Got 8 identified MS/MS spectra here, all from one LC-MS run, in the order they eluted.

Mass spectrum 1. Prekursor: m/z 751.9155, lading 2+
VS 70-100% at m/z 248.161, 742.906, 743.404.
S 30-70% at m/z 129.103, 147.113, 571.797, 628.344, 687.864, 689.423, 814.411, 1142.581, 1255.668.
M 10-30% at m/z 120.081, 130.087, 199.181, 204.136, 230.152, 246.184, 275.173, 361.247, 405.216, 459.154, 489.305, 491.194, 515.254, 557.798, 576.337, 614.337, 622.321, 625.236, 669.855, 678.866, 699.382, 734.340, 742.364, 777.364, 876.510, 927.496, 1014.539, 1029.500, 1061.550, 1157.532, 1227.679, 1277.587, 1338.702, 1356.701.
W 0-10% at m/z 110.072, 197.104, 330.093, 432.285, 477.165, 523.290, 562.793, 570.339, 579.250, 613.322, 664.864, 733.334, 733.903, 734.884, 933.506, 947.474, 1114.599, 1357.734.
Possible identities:
#1 GRVKEEDISGALTK (near certain)
Theoretical neutral mass: 1501.8100 Da
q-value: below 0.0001
Source protein: Conserved hypothetical archaeal protein (MMP0059, Q6M158)
Residues the ladder does not order: G1-E5
Labelled peaks:
- y1, 147.113
- y2, 248.161
- y3, 361.247
- y4, 432.285
- y5, 489.305
- y6, 576.337
- y7, 689.423
- y9, 933.506
- b5, 570.339
- b6, 699.382
- b7, 814.411
- b8, 927.496
- b9, 1014.539
- b11, 1142.581
- b11++, 571.797
- b12, 1255.668
- b12++, 628.344
- b13, 1356.701
- b13++, 678.866
- y1-H2O, 129.103
- y1-NH3, 130.087
- y2-H2O, 230.152
- b2-NH3, 197.104
- b11-H2O++, 562.793
- b13-H2O, 1338.702
- b13-H2O++, 669.855
- a11, 1114.599
- a12, 1227.679
- p-H2O++, 742.906
- p-NH3++, 743.404

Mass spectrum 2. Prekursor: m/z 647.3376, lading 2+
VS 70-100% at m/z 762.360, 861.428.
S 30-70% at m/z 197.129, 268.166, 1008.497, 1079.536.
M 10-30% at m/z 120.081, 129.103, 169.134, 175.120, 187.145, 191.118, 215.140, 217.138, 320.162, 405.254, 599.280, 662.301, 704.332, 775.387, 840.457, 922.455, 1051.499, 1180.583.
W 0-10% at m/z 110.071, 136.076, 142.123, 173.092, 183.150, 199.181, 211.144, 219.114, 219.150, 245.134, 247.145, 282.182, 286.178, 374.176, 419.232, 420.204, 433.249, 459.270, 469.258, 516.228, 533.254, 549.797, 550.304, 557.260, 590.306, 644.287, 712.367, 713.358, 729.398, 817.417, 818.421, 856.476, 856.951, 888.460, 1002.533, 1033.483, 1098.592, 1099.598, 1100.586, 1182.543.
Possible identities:
#1 ITAFVDGMNAVR (near certain)
Theoretical neutral mass: 1292.6547 Da
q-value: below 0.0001
Source protein: Flagellar hook-associated protein 2 (DVU_0863, Q72DR6)
Residues the ladder does not order: D6-G7, N9-V11
Labelled peaks:
- y1, 175.120
- y4, 459.270
- y5, 590.306
- y7, 762.360
- y8, 861.428
- y9, 1008.497
- y10, 1079.536
- y11, 1180.583
- b2, 215.140
- b3, 286.178
- b4, 433.249
- b2-H2O, 197.129
- b3-H2O, 268.166
- a2, 187.145
- a4, 405.254
- TA internal, 173.092
- AF-CO internal, 191.118
- AF internal, 219.114
- FV-CO internal, 219.150
- FV internal, 247.145
- TAF internal, 320.162
- TAFV internal, 419.232
- imm(F), 120.081
Apparently also in the isolation window: TRPEDLKPLAIFHMNR/3 at m/z 646.69, with y3 420.204, y4 557.260, b5 599.280, y5 704.332, b6 712.367, y6 817.417, b7 840.457, y7 888.460, y9 1098.592

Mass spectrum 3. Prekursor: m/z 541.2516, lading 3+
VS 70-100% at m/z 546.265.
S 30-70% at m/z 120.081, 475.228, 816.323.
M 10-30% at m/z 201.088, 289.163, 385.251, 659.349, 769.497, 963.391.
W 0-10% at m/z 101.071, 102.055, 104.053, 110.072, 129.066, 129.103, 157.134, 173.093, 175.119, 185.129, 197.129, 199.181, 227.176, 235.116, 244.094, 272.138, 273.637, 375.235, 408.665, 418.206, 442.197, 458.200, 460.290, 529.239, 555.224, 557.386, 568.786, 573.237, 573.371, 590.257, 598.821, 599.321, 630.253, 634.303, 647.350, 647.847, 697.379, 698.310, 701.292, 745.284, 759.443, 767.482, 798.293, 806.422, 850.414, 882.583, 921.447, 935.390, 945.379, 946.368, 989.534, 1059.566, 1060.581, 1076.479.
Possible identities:
#1 APDGTMQDFLAGENR (near certain)
Theoretical neutral mass: 1620.7202 Da
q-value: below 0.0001
Source protein: Pyruvate:ferredoxin oxidoreductase (poR, Q726T1)
Residues the ladder does not order: A1-T5
Labelled peaks:
- y1, 175.119
- y2, 289.163
- y3, 418.206
- y4, 475.228
- y5, 546.265
- y5++, 273.637
- y6, 659.349
- y7, 806.422
- y8, 921.447
- b5, 442.197
- b6, 573.237
- b7, 701.292
- b8, 816.323
- b9, 963.391
- b10, 1076.479
- y2-NH3, 272.138
- y4-NH3, 458.200
- y5-NH3, 529.239
- b6-H2O, 555.224
- b9-H2O, 945.379
- b9-NH3, 946.368
- AG internal, 129.066
- LA-CO internal, 157.134
- LA internal, 185.129
- QD internal, 244.094
- PDGTMQ internal, 630.253
- imm(Q), 101.071
- imm(E), 102.055
- imm(M), 104.053
- imm(F), 120.081

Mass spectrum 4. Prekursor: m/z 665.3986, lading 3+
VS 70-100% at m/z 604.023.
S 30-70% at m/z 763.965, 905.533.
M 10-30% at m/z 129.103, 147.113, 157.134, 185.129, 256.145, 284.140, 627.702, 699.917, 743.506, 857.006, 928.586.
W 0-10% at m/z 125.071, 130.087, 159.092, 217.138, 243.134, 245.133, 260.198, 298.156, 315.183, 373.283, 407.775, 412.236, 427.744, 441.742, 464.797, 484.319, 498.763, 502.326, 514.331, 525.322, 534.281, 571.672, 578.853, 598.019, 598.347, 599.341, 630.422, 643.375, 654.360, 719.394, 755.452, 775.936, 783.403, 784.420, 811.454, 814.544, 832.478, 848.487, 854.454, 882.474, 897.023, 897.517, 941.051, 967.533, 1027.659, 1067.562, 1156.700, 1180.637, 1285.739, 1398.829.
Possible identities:
#1 IAPWKIEEVNALKELLK (near certain)
Theoretical neutral mass: 1993.1612 Da
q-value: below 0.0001
Source protein: Large ribosomal subunit protein uL10 (rpl10, Q6M0L1)
Residues the ladder does not order: none
Labelled peaks:
- y1, 147.113
- y2, 260.198
- y3, 373.283
- y4, 502.326
- y5, 630.422
- y6, 743.506
- y7, 814.544
- y7++, 407.775
- y8, 928.586
- y8++, 464.797
- y9, 1027.659
- y9++, 514.331
- y10, 1156.700
- y10++, 578.853
- y11, 1285.739
- y11++, 643.375
- y12, 1398.829
- y12++, 699.917
- y13++, 763.965
- y14++, 857.006
- y14+++, 571.672
- y15++, 905.533
- y15+++, 604.023
- y16++, 941.051
- y16+++, 627.702
- b2, 185.129
- b8, 967.533
- b10, 1180.637
- b14++, 811.454
- y1-H2O, 129.103
- y1-NH3, 130.087
- y4-H2O, 484.319
- y13-NH3++, 755.452
- y14-NH3++, 848.487
- y15-NH3++, 897.023
- a2, 157.134
- IE internal, 243.134
- PW-CO internal, 256.145
- PW internal, 284.140
- WK internal, 315.183
- PWK internal, 412.236
- PWKI internal, 525.322
- PWKIE internal, 654.360
- PWKIEE internal, 783.403
- imm(W), 159.092
- y15-NH3++ M+1, 897.517

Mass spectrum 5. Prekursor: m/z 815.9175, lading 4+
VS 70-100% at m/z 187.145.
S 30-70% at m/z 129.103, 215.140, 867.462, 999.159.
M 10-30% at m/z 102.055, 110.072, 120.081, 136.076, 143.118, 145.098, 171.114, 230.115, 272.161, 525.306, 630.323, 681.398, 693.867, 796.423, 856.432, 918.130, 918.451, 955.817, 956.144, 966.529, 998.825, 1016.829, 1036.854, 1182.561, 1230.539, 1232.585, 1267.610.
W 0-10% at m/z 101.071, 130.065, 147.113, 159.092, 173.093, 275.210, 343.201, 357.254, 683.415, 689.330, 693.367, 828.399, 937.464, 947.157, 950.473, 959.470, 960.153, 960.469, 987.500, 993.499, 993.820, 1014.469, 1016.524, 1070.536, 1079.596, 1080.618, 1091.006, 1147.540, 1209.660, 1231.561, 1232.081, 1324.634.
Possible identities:
#1 TLGITQLAVAINKMDTVNFSEADYNEM(+15.99)KK (very likely)
Theoretical neutral mass: 3259.6105 Da
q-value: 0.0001
Source protein: Elongation factor 1-alpha (tuf, Q6LXI1)
Residues the ladder does not order: T1-L2, T5-L7, A10-F19, S20-E21, A22-D23, Y24-M27
Labelled peaks:
- y1, 147.113
- y2, 275.210
- y6, 828.399
- y8, 1014.469
- y10, 1230.539
- y20++, 1182.561
- y21++, 1232.081
- y22++, 1267.610
- y25+++, 959.470
- b2, 215.140
- b3, 272.161
- y1-H2O, 129.103
- a2, 187.145
- ITQ internal, 343.201
- imm(Q), 101.071
- imm(E), 102.055
- imm(F), 120.081
- imm(Y), 136.076
- y21++ M+1, 1232.585
Apparently also in the isolation window: TANGYKVTVGSVAHPMEEKHWIEWIELVADGVSYKK/5 at m/z 815.22, with b2 173.093, y4 525.306, y6 681.398, y7 796.423, y8 867.462, y9 966.529

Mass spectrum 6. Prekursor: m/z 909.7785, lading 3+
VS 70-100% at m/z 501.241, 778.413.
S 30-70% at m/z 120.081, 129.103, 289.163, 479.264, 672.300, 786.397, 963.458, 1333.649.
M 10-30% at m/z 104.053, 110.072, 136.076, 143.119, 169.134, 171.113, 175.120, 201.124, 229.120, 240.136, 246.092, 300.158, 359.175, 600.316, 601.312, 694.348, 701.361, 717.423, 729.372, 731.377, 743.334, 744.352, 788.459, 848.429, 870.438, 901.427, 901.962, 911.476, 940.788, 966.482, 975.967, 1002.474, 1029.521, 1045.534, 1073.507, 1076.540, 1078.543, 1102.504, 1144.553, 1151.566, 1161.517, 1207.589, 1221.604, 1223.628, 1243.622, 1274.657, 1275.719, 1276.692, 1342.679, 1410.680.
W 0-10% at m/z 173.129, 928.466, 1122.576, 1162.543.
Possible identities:
#1 AVEPGPGGLPPFTNDAMIDFTVPDNR (very likely)
Theoretical neutral mass: 2726.3010 Da
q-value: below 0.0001
Source protein: L-glutamate gamma-semialdehyde dehydrogenase (putA, Q725V6)
Residues the ladder does not order: A1-V2, P4-L9, P10-A16, P23-D24
Labelled peaks:
- y1, 175.120
- y2, 289.163
- y4, 501.241
- y5, 600.316
- y6, 701.361
- y7, 848.429
- y8, 963.458
- y9, 1076.540
- y10, 1207.589
- b2, 171.113
- b3, 300.158
- b9, 778.413
- a2, 143.119
- PGPGGL internal, 479.264
- PPFTND internal, 672.300
- imm(M), 104.053
- imm(F), 120.081
Apparently also in the isolation window: NMITGAAQMDGAIIVVAATDGPMPQTR/3 at m/z 910.45, with b2 246.092, b3 359.175, y6 729.372, y7 786.397, y8 901.427, y9 1002.474, y10 1073.507, y11 1144.553, y12 1243.622, y13 1342.679

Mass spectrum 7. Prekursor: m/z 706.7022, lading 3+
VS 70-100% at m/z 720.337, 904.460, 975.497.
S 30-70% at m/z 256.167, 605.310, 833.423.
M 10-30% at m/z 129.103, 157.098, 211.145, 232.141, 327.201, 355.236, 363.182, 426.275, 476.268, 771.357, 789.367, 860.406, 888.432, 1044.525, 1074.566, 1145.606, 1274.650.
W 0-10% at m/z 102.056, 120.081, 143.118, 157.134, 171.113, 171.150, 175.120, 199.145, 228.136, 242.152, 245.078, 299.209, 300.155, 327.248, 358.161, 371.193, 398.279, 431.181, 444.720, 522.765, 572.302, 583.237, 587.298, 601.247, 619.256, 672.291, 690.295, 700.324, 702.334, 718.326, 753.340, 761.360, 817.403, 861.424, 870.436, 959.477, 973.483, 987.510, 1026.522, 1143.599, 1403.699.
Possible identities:
#1 GVVVASTTEEAVAALDEIMGR (near certain)
Theoretical neutral mass: 2117.0674 Da
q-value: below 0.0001
Source protein: Phosphoribosylamine--glycine ligase (purD, Q72ET0)
Residues the ladder does not order: G1-V2, S6-T8
Labelled peaks:
- y1, 175.120
- y2, 232.141
- y3, 363.182
- y4, 476.268
- y5, 605.310
- y6, 720.337
- y7, 833.423
- y8, 904.460
- y9, 975.497
- y10, 1074.566
- y11, 1145.606
- y12, 1274.650
- y13, 1403.699
- b2, 157.098
- b3, 256.167
- b4, 355.236
- b5, 426.275
- b10, 973.483
- b11, 1044.525
- b12, 1143.599
- y5-H2O, 587.298
- b11-H2O, 1026.522
- a2, 129.103
- a5, 398.279
- VA-CO internal, 143.118
- VA internal, 171.113
- VV-CO internal, 171.150
- VV internal, 199.145
- AVA internal, 242.152
- DE internal, 245.078
- EAV internal, 300.155
- LDE internal, 358.161
- EAVA internal, 371.193
- TEEA internal, 431.181
- imm(E), 102.056

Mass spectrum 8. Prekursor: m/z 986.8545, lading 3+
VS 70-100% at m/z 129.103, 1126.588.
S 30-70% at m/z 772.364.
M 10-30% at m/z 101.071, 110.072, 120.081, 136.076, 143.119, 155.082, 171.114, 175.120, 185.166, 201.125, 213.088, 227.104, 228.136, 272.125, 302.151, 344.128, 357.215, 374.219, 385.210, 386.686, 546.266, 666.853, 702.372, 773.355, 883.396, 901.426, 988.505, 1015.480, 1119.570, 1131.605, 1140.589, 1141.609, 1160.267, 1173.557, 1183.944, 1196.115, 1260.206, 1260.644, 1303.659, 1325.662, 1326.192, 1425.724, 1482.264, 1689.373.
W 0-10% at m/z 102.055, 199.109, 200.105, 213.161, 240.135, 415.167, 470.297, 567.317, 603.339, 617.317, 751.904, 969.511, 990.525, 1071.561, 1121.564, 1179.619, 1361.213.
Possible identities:
#1 AGAVIVAAEHAQDVAVALVSANPYFDFGR (very likely)
Theoretical neutral mass: 2957.5036 Da
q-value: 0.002
Source protein: UDP-3-O-acylglucosamine N-acyltransferase (lpxD, Q729I2)
Residues the ladder does not order: A1-A3, V4-D13, A17-V19, S20-A21, P23-G28
Labelled peaks:
- y1, 175.120
- y7, 901.426
- y8, 1015.480
- y10, 1173.557
- b3, 200.105
- b13++, 617.317
- b14++, 666.853
- b15++, 702.372
- b16++, 751.904
- a2, 101.071
- imm(E), 102.055
- imm(H), 110.072
- imm(F), 120.081
- imm(Y), 136.076

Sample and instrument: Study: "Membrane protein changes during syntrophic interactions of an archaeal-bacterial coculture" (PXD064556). The study's record names Nitratidesulfovibrio vulgaris str. Hildenborough and Methanococcus maripaludis S2. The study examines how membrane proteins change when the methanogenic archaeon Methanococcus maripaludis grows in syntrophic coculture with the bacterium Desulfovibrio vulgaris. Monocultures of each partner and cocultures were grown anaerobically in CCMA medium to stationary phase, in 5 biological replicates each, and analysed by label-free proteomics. The sample: material: whole cells; medium: CCMA medium, anaerobic, 37 °C; time: stationary phase. Digestion of the proteins employed trypsin. The spectra come from Orbitrap Exploris 480, and fragmentation was by HCD.